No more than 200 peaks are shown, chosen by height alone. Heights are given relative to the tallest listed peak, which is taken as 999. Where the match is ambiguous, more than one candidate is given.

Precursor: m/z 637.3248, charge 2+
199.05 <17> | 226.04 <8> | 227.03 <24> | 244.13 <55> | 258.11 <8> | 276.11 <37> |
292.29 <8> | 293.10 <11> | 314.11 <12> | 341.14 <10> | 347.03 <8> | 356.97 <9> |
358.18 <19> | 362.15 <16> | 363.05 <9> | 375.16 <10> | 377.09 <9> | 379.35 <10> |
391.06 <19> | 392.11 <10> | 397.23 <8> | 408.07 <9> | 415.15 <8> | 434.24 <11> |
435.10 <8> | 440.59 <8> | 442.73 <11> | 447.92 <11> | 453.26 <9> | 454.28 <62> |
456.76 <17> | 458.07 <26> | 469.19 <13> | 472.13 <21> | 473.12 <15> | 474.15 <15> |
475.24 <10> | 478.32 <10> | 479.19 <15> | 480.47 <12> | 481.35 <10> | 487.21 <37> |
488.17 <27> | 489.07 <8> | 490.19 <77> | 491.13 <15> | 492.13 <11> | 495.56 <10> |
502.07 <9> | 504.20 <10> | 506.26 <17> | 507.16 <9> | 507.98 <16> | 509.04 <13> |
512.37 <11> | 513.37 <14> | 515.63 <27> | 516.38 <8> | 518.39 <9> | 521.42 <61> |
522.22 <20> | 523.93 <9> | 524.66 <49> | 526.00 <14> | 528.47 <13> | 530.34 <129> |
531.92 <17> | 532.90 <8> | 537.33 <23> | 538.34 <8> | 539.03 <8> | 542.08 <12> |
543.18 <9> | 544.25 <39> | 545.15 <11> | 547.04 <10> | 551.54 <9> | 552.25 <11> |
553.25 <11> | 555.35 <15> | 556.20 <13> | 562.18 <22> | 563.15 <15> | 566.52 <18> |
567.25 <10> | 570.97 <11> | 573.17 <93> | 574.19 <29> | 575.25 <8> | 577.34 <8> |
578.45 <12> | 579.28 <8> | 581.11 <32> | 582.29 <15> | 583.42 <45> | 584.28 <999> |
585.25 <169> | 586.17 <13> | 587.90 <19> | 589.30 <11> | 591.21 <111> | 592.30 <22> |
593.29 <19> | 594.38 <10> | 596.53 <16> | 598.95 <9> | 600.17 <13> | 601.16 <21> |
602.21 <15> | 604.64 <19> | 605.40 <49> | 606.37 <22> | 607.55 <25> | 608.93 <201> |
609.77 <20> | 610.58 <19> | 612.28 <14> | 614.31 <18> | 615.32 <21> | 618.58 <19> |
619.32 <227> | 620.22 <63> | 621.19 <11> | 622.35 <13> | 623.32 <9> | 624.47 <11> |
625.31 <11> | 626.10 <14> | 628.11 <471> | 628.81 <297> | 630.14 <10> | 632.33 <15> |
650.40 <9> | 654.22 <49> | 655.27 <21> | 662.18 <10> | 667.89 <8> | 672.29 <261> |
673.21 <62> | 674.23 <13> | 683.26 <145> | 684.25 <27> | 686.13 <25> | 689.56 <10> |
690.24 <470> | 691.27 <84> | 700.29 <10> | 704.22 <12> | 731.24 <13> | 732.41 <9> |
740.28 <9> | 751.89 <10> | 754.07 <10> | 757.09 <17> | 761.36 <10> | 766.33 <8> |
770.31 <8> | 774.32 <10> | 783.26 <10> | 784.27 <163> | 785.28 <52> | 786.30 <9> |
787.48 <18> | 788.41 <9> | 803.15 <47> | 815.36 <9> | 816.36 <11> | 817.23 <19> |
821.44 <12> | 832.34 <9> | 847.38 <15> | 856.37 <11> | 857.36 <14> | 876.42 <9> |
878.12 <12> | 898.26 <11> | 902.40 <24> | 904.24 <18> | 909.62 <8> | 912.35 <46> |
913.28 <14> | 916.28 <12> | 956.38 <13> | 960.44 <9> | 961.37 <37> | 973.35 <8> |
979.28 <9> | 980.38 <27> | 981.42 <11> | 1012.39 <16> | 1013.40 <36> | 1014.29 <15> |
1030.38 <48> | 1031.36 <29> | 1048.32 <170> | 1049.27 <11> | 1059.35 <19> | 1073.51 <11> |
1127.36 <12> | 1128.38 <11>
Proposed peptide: VDFQTVPENPK [near certain, 99%]
Mods: none
Calculated mass: 1272.6350 Da
Explained intensity: 50%
Bonds covered: 7 of 10
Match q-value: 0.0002
Neutral mass: 1272.635 Da
Peak annotations: 227.03 y2-NH3; 244.13 y2; 472.13 b4-H2O; 487.21 y4; 490.19 b4; 491.13 b4+i; 530.34 y9^2; 573.17 b5-H2O; 584.28 y5; 585.25 y5+i; 591.21 b5; 592.30 b5+i; 628.11 precursor-H2O^2; 672.29 b6-H2O; 683.26 y6; 684.25 y6+i; 690.24 b6; 691.27 b6+i; 784.27 y7; 785.28 y7+i; 912.35 y8; 913.28 y8+i; 1013.40 b9-NH3; 1014.29 b9-NH3+i; 1030.38 b9; 1031.36 b9+i

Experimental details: The sample: run type: standard; material: synthetic tryptic peptide pool. Spectra from Orbitrap Fusion ETD, fragmentation method CID. Fragments were measured at unit resolution, so match them within 0.5 m/z. The peptides are synthetic standards.